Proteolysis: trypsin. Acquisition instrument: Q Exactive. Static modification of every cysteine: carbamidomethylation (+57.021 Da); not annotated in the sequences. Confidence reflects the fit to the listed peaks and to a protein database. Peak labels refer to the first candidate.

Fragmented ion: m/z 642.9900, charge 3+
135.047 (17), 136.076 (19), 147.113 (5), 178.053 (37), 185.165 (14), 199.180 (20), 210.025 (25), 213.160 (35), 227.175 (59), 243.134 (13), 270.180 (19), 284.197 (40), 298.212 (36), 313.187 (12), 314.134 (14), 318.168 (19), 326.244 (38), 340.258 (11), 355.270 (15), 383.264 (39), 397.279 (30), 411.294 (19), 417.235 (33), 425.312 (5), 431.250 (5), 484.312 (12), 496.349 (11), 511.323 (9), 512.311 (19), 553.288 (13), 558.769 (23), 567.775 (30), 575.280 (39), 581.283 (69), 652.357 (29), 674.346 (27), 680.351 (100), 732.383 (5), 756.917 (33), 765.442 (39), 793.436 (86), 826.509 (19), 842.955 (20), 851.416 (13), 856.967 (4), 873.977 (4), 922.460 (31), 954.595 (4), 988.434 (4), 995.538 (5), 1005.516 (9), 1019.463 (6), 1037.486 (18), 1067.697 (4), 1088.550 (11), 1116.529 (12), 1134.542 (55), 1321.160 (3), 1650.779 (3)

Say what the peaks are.
immonium Y 136.08 | y1 147.11 | int. VL-28 185.17 | int. VL 213.16 | int. PDT 314.13 | a4 553.29 | y10-18^2 558.77 | y10^2 567.78 | y5 575.28 | b4 581.28 | a5 652.36 | y6 674.35 | b5 680.35 | a6 765.44 | b6 793.44 | y8 922.46 | b8 1005.52 | y9 1037.49 | b9-18 1088.55 | y10-18 1116.53 | y10 1134.54

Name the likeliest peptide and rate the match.
RFNYVLPDTFVNQGEK
Reliability: fairly confident, 90%

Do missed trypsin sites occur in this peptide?
1 skipped, after R1.

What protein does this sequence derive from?
Transthyretin-like family protein (ttr-47, O61977), residues 110 to 125.

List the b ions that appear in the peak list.
b4, b5, b6 and b8.

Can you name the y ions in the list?
y1, y5, y6, y8, y9 and y10.